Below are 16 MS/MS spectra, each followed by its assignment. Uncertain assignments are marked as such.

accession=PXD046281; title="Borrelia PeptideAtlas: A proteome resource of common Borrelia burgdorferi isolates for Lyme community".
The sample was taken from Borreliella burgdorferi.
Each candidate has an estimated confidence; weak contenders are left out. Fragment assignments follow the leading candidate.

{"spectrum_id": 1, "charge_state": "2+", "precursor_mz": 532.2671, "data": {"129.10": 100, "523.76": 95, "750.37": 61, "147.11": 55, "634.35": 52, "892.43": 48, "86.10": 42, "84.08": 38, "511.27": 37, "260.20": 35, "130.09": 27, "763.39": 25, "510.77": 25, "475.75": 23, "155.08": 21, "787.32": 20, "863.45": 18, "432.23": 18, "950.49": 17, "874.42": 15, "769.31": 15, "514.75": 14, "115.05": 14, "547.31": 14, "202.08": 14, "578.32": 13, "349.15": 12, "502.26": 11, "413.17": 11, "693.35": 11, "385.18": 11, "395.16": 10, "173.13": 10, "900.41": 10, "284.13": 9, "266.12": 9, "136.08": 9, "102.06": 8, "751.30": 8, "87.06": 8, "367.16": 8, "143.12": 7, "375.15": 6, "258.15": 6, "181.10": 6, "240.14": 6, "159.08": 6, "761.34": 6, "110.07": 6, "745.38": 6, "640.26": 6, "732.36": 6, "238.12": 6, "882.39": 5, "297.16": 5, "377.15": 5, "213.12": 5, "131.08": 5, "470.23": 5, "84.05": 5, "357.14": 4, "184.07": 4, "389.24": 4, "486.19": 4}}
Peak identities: nothing assigned
Suggested sequence: not identified
Measured neutral mass: 1062.520 Da

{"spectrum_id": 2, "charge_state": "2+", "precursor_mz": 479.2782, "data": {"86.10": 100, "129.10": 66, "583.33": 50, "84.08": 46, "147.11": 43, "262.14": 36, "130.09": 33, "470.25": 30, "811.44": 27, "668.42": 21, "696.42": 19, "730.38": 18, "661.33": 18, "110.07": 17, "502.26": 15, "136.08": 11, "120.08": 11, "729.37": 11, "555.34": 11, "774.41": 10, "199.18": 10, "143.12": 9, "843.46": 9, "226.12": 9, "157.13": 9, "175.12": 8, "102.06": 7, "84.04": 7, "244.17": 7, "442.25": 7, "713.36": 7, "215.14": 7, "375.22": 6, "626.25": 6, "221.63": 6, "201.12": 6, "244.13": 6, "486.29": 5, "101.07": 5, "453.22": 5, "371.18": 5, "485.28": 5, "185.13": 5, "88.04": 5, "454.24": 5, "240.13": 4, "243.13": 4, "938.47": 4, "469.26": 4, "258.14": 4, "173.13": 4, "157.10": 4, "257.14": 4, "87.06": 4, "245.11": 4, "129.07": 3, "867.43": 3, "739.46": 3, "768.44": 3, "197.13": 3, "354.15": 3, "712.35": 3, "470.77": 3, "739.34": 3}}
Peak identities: nothing assigned
Suggested sequence: not identified
Measured neutral mass: 956.542 Da

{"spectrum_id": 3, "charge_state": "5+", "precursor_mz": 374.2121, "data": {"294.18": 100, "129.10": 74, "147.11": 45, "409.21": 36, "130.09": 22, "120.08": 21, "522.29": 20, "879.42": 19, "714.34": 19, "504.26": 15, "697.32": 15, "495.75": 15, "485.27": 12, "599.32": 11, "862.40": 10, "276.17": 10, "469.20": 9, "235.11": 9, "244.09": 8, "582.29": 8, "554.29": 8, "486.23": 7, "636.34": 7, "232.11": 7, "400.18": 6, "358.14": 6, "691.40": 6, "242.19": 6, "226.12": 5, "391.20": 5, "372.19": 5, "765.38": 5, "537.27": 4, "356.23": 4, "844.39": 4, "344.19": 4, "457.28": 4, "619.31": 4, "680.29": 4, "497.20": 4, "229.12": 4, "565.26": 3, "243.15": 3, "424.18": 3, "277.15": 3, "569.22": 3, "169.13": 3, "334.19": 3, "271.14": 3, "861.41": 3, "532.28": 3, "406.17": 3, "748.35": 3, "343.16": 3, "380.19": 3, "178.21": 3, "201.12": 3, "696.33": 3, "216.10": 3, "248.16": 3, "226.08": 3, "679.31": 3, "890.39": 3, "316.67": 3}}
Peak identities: nothing assigned
Suggested sequence: unidentified
Measured neutral mass: 1866.024 Da

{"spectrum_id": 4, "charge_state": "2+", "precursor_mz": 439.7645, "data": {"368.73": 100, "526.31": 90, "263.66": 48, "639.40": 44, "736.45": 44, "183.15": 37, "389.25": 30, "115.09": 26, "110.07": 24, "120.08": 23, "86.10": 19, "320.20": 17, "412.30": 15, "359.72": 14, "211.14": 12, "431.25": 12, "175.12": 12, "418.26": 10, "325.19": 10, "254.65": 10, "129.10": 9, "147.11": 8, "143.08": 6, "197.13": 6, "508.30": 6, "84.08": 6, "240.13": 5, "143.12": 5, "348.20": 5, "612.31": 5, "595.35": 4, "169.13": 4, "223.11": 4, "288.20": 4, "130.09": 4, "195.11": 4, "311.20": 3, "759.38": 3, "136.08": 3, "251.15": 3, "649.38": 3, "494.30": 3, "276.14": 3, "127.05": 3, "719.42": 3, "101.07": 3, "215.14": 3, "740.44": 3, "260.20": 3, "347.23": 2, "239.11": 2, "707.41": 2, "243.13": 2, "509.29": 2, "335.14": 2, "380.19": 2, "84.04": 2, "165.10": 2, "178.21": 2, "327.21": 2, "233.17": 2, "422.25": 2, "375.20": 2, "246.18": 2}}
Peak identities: 175.12 y1, 288.20 y2, 389.25 y3, 526.31 y4, 263.66 y4²⁺, 639.40 y5, 320.20 y5²⁺, 736.45 y6, 368.73 y6²⁺, 508.30 y4-H2O, 509.29 y4-NH3, 254.65 y4-H2O²⁺, 311.20 y5-H2O²⁺, 719.42 y6-NH3, 359.72 y6-H2O²⁺, 211.14 a2, 197.13 TL-H2O internal, 215.14 TL internal, 239.11 HT internal, 251.15 LH internal, 348.20 PLH internal, 86.10 immonium L/I, 110.07 immonium H
Suggested sequence: [Acetyl]-VPLHTLR selected as M+1
P(correct): 0.90
Molecular formula: C40H68N12O10
Calculated monoisotopic mass: 876.5181 Da
Measured neutral mass: 877.514 Da (M+1 peak)
Residues the ladder does not order: none

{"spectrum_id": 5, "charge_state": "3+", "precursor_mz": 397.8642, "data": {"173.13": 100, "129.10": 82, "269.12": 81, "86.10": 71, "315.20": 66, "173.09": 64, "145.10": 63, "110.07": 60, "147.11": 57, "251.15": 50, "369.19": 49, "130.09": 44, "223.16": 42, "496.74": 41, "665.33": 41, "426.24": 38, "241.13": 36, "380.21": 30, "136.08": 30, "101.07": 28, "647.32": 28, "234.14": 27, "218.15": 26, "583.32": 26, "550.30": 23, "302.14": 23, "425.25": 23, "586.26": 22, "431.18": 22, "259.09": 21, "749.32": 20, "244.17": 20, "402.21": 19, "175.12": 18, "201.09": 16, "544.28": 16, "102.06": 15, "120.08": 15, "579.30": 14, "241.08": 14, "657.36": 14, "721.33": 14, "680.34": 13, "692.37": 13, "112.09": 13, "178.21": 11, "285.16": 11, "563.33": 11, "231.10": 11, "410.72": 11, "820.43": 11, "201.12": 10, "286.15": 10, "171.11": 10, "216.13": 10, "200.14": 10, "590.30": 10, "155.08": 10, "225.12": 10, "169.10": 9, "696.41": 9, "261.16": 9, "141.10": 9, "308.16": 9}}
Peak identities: 147.11 y1, 218.15 y2, 315.20 y3, 590.30 y5, 647.32 y6, 173.09 b2, 302.14 b3, 431.18 b4, 129.10 y1-H2O, 130.09 y1-NH3, 200.14 y2-H2O, 201.12 y2-NH3, 425.25 y4-H2O, 426.24 y4-NH3, 583.32 y6-CH4SO, 696.41 y7-CH4SO, 155.08 b2-H2O, 145.10 a2, 86.10 immonium L/I, 101.07 immonium Q, 102.06 immonium E
Suggested sequence: TAEELGM[Oxidation]QPAK selected as M+1
P(correct): 0.99
Molecular formula: C49H83N13O19S
Calculated monoisotopic mass: 1189.5649 Da
Measured neutral mass: 1190.571 Da (M+1 peak)
Residues the ladder does not order: T1-A2, M7-Q8

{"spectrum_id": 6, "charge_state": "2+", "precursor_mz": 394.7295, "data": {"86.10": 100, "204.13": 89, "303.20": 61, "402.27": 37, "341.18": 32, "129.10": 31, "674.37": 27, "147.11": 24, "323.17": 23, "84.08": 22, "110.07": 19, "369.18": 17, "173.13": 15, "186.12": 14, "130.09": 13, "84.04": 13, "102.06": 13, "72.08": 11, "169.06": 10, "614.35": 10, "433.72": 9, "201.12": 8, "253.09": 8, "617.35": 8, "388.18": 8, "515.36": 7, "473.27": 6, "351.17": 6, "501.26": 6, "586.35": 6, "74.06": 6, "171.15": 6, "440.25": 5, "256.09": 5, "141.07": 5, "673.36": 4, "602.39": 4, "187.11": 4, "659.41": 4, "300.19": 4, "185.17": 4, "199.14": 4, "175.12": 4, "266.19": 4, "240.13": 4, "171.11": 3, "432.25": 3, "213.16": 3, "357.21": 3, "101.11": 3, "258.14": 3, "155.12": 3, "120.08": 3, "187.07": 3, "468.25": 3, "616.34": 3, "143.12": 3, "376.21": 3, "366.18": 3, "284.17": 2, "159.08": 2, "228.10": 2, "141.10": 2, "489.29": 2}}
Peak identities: 147.11 y1, 204.13 y2, 303.20 y3, 402.27 y4, 129.10 y1-H2O, 130.09 y1-NH3, 186.12 y2-H2O, 187.11 y2-NH3, 171.15 VV-CO internal, 199.14 VV internal, 72.08 immonium V, 74.06 immonium T, 84.04 immonium E-H2O, 84.08 immonium K-NH3, 86.10 immonium L/I, 101.11 immonium K, 102.06 immonium E
Suggested sequence: [Acetyl]-TIEVVGK selected as M+1
P(correct): 0.90
Molecular formula: C35H62N8O12
Calculated monoisotopic mass: 786.4487 Da
Measured neutral mass: 787.444 Da (M+1 peak)
Residues the ladder does not order: T1-E3

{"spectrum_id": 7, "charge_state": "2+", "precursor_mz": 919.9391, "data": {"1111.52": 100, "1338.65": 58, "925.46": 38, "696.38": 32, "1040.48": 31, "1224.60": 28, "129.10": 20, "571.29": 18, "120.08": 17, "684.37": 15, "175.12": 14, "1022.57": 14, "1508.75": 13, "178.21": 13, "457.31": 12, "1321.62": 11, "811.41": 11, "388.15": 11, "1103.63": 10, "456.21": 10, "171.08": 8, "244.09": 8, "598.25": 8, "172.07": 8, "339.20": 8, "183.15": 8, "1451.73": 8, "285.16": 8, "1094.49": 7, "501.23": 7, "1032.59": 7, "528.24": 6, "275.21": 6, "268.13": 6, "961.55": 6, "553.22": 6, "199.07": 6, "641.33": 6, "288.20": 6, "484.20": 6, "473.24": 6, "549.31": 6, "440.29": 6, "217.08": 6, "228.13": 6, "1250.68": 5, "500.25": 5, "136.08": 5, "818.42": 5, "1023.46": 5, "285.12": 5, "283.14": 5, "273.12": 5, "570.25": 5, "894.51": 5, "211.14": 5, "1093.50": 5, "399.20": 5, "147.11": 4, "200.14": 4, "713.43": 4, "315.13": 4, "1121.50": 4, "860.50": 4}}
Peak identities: 175.12 y1, 288.20 y2, 549.31 y4, 696.38 y5, 811.41 y6, 925.46 y7, 1040.48 y8, 1111.52 y9, 1224.60 y10, 1338.65 y11, 1451.73 y12, 1508.75 y13, 217.08 b2, 388.15 b4, 501.23 b5, 1023.46 y8-NH3, 1094.49 y9-NH3, 1321.62 y11-NH3, 199.07 b2-H2O, 484.20 b5-NH3, 598.25 b6-NH3, 473.24 a5, 172.07 NG internal, 200.14 LN-CO internal, 228.13 LN internal, 273.12 TNG internal, 285.16 NGL internal, 399.20 NGLN internal, 120.08 immonium F
Suggested sequence: N[Deamidated]TNGLNIADNDFNFLR
P(correct): 0.55
Not ruled out: NTN[Deamidated]GLNIADNDFNFLR 0.40
The site of the modification is ambiguous.
Measured neutral mass: 1837.864 Da

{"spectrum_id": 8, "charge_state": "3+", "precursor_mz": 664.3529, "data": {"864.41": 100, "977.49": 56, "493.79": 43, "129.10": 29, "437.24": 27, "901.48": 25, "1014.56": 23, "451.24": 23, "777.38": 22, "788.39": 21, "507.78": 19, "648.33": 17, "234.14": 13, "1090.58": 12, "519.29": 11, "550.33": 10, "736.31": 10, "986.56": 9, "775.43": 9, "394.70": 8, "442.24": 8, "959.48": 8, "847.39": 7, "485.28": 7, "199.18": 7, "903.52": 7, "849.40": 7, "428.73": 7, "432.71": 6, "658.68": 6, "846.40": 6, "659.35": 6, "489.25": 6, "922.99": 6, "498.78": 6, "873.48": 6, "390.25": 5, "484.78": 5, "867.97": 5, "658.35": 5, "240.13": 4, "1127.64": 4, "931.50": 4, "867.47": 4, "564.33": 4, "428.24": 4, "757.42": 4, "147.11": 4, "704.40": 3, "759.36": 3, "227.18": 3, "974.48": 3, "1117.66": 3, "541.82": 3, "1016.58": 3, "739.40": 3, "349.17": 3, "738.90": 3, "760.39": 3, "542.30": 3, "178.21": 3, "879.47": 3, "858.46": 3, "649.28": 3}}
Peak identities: nothing assigned
Suggested sequence: no confident match
Measured neutral mass: 1990.037 Da

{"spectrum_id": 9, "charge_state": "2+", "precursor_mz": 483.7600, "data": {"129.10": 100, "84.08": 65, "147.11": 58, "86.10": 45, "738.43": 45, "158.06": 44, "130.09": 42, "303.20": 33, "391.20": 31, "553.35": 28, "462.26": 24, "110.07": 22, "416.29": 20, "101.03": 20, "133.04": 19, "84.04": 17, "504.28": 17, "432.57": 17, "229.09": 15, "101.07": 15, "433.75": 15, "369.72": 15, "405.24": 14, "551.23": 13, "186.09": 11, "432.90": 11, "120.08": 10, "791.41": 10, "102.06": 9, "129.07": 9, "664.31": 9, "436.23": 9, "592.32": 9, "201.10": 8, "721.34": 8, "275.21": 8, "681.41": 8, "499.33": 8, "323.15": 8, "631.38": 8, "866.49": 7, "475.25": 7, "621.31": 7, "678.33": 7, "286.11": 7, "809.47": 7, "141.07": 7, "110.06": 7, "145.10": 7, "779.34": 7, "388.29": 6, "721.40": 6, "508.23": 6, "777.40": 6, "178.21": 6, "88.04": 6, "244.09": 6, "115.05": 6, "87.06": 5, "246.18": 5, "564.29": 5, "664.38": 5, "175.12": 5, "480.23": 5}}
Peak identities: 147.11 y1, 246.18 y2, 303.20 y3, 416.29 y4, 553.35 y5, 681.41 y6, 738.43 y7, 369.72 y7²⁺, 809.47 y8, 405.24 y8²⁺, 866.49 y9, 433.75 y9²⁺, 129.10 y1-H2O, 130.09 y1-NH3, 664.38 y6-NH3, 721.40 y7-NH3, 129.07 a2, 186.09 GAG internal, 323.15 GQH internal, 436.23 GQHI internal, 84.04 immonium Q-NH3, 84.08 immonium K-NH3, 86.10 immonium L/I, 101.07 immonium Q, 110.07 immonium H
Suggested sequence: [Acetyl]-GGAGQHIGVK selected as M+1
P(correct): 0.90
Molecular formula: C41H68N14O13
Calculated monoisotopic mass: 964.5090 Da
Measured neutral mass: 965.505 Da (M+1 peak)
Residues the ladder does not order: none

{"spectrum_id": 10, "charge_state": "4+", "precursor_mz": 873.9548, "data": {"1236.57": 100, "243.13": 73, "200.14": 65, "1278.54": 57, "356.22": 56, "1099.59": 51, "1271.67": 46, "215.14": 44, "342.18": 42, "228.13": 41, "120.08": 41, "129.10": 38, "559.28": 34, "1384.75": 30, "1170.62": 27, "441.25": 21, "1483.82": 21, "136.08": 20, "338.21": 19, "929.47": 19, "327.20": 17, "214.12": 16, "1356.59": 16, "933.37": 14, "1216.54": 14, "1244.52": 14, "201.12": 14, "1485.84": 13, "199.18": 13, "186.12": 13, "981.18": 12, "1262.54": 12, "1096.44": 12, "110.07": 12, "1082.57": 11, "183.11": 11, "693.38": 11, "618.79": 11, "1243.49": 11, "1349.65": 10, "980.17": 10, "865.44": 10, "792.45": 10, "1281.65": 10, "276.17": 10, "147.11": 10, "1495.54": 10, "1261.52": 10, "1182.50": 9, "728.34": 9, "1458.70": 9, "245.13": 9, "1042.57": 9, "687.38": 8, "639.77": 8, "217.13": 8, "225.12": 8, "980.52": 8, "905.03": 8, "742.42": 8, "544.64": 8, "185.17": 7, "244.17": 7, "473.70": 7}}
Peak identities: nothing assigned
Suggested sequence: no reliable match
Measured neutral mass: 3491.790 Da

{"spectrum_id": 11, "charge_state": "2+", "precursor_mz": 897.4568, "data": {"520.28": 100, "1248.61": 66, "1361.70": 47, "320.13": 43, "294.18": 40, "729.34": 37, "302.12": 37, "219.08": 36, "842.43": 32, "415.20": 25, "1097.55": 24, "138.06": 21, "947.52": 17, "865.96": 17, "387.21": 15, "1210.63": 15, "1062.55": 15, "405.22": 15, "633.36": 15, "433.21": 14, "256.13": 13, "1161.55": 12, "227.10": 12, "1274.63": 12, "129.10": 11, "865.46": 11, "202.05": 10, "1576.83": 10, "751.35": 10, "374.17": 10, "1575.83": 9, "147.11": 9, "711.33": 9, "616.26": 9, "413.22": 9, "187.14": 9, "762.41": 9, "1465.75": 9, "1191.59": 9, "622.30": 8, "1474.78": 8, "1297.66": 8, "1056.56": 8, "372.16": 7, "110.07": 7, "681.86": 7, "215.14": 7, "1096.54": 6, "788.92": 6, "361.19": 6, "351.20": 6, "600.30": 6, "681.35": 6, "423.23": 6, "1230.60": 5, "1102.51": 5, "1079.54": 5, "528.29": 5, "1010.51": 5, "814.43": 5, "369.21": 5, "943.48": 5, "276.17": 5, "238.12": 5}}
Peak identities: 147.11 y1, 294.18 y2, 423.23 y3, 520.28 y4, 633.36 y5, 762.41 y6, 947.52 y8, 1062.55 y9, 1191.59 y10, 1248.61 y11, 1361.70 y12, 681.35 y12²⁺, 1474.78 y13, 1575.83 y14, 219.08 b2, 320.13 b3, 433.21 b4, 1161.55 b11, 1274.63 b12, 129.10 y1-H2O, 276.17 y2-H2O, 405.22 y3-H2O, 1230.60 y11-H2O, 256.13 b3-CH4SO, 302.12 b3-H2O, 369.21 b4-CH4SO, 415.20 b4-H2O, 528.29 b5-H2O, 1097.55 b11-CH4SO, 1210.63 b12-CH4SO, 865.46 precursor-CH4SO²⁺, 187.14 TI-CO internal, 215.14 TI internal, 227.10 PE internal, 374.17 PEF internal, 681.86 y12²⁺ M+1, 865.96 precursor-CH4SO²⁺ M+1, 1576.83 y14 M+1
Suggested sequence: AM[Oxidation]TILGEDGKEIPEFK
P(correct): 0.99
Molecular formula: C79H128N18O27S
Calculated monoisotopic mass: 1792.8917 Da
Measured neutral mass: 1792.899 Da
Residues the ladder does not order: A1-M2, G9-K10

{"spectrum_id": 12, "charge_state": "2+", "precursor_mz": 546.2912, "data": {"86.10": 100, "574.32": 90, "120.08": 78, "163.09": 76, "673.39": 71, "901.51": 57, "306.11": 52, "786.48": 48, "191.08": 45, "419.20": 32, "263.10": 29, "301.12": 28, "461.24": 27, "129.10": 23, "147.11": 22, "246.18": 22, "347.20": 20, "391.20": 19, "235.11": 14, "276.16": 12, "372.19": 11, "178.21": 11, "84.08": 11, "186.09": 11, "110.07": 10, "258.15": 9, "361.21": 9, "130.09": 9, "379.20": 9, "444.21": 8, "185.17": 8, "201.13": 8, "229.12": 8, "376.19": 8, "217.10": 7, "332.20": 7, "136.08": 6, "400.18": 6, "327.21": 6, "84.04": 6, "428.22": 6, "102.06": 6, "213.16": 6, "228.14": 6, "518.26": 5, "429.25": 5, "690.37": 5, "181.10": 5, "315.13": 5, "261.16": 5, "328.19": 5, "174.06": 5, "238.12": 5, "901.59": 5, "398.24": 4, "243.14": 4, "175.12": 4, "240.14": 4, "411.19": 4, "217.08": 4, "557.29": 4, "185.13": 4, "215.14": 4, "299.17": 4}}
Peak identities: 147.11 y1, 276.16 y2, 347.20 y3, 461.24 y4, 574.32 y5, 673.39 y6, 786.48 y7, 901.51 y8, 129.10 y1-H2O, 130.09 y1-NH3, 258.15 y2-H2O, 444.21 y4-NH3, 557.29 y5-NH3, 185.17 LV-CO internal, 186.09 NA internal, 201.13 DL-CO internal, 213.16 LV internal, 228.14 LN internal, 229.12 DL internal, 299.17 LNA internal, 315.13 NAE internal, 327.21 VLN internal, 328.19 DLV internal, 398.24 VLNA internal, 428.22 LNAE internal, 84.04 immonium E-H2O, 84.08 immonium K-NH3, 86.10 immonium L/I, 102.06 immonium E, 120.08 immonium F
Suggested sequence: [Acetyl]-FDLVLNAEK selected as M+1
P(correct): 0.90
Molecular formula: C50H79N11O16
Calculated monoisotopic mass: 1089.5706 Da
Measured neutral mass: 1090.568 Da (M+1 peak)
Residues the ladder does not order: none

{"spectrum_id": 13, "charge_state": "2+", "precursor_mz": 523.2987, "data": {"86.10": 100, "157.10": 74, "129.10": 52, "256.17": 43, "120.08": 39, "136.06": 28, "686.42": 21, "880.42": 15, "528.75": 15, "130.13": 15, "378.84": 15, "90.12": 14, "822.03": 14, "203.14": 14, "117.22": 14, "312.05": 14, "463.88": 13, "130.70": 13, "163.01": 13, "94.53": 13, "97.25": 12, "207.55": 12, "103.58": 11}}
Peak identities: nothing assigned
Suggested sequence: no reliable match
Measured neutral mass: 1044.583 Da

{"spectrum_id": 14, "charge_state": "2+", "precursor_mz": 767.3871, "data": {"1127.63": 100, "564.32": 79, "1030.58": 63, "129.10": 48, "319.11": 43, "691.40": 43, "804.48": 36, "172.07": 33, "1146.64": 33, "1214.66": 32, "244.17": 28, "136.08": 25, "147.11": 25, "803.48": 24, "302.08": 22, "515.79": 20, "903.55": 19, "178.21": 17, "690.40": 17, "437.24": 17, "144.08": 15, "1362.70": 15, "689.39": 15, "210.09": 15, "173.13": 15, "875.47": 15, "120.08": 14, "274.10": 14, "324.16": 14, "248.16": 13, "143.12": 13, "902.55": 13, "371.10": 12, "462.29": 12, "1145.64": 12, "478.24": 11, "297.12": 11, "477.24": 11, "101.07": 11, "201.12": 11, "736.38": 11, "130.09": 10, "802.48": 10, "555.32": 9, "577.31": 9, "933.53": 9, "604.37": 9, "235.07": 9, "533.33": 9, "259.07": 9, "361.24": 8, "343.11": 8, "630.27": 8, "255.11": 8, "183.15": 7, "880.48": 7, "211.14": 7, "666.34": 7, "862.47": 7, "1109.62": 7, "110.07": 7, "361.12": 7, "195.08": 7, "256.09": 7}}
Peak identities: 147.11 y1, 248.16 y2, 361.24 y3, 462.29 y4, 533.33 y5, 604.37 y6, 691.40 y7, 804.48 y8, 933.53 y9, 1030.58 y10, 515.79 y10²⁺, 1127.63 y11, 564.32 y11²⁺, 1214.66 y12, 129.10 y1-H2O, 130.09 y1-NH3, 1109.62 y11-H2O, 555.32 y11-H2O²⁺, 173.13 IS-CO internal, 201.12 IS internal, 235.07 M[Oxidation]S internal, 324.16 PPE internal, 437.24 PPEI internal
Suggested sequence: [Acetyl]-Q[Deamidated]M[Oxidation]SPPEISAATLTK selected as M+1
P(correct): 0.70
Not ruled out: [Acetyl]-QM[Oxidation]SPPEISAATLTK selected as M+2 0.20
Either deamidation, or the instrument picked a heavier isotope.
Measured neutral mass: 1532.760 Da (M+1 peak)

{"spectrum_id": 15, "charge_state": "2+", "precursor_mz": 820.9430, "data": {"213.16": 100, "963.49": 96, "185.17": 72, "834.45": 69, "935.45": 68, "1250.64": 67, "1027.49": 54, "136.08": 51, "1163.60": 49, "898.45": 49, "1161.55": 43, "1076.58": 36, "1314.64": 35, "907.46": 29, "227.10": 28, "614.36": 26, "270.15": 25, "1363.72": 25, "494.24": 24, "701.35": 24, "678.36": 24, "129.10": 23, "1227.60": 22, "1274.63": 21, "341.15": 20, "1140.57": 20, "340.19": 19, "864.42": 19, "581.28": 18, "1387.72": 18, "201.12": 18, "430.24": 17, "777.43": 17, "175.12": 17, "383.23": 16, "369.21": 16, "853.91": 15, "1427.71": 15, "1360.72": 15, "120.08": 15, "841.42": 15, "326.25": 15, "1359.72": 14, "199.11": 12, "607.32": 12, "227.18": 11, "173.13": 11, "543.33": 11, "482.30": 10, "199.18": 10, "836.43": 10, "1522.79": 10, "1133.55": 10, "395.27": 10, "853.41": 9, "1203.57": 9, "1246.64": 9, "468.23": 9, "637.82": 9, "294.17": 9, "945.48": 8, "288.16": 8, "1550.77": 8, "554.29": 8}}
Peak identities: 175.12 y1, 494.24 y4, 607.32 y5, 678.36 y6, 841.42 y7, 898.45 y8, 1027.49 y9, 1140.57 y10, 1227.60 y11, 1314.64 y12, 1427.71 y13, 213.16 b2, 326.25 b3, 430.24 y4-CH4SO, 543.33 y5-CH4SO, 614.36 y6-CH4SO, 777.43 y7-CH4SO, 834.45 y8-CH4SO, 963.49 y9-CH4SO, 1076.58 y10-CH4SO, 1163.60 y11-CH4SO, 1250.64 y12-CH4SO, 1363.72 y13-CH4SO, 1522.79 y14-H2O, 395.27 b4-H2O, 482.30 b5-H2O, 185.17 a2, 270.15 LSS-H2O internal, 288.16 LSS internal, 136.08 immonium Y
Suggested sequence: VLLSSIEGYAITAM[Oxidation]R selected as M+1
P(correct): 0.99
Molecular formula: C72H122N18O23S
Calculated monoisotopic mass: 1638.8651 Da
Measured neutral mass: 1639.871 Da (M+1 peak)
Residues the ladder does not order: V1-L2, T12-M14

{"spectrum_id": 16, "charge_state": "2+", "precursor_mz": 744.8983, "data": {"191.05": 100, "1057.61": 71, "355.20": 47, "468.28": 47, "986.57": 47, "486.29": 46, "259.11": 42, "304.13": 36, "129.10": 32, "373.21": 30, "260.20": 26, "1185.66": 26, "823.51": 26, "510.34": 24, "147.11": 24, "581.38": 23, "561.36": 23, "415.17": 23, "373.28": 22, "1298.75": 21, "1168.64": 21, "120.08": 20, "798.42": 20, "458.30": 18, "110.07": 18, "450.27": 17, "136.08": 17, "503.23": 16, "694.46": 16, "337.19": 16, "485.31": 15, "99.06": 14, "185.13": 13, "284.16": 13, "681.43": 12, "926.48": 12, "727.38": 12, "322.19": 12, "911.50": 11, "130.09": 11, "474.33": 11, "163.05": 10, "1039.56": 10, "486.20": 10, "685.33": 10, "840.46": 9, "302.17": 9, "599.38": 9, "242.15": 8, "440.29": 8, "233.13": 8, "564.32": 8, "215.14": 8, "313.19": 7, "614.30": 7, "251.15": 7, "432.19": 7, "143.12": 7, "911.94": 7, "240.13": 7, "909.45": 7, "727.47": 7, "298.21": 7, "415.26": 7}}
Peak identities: 147.11 y1, 260.20 y2, 373.28 y3, 510.34 y4, 581.38 y5, 694.46 y6, 823.51 y7, 986.57 y8, 1057.61 y9, 1185.66 y10, 1298.75 y11, 129.10 y1-H2O, 130.09 y1-NH3, 1168.64 y10-NH3, 313.19 IQA internal, 322.19 IAH internal, 110.07 immonium H, 136.08 immonium Y
Suggested sequence: [Acetyl]-M[Oxidation]IQAYEIAHLIK selected as M+1
P(correct): 0.90
Molecular formula: C68H110N16O19S
Calculated monoisotopic mass: 1486.7854 Da
Measured neutral mass: 1487.782 Da (M+1 peak)
Residues the ladder does not order: none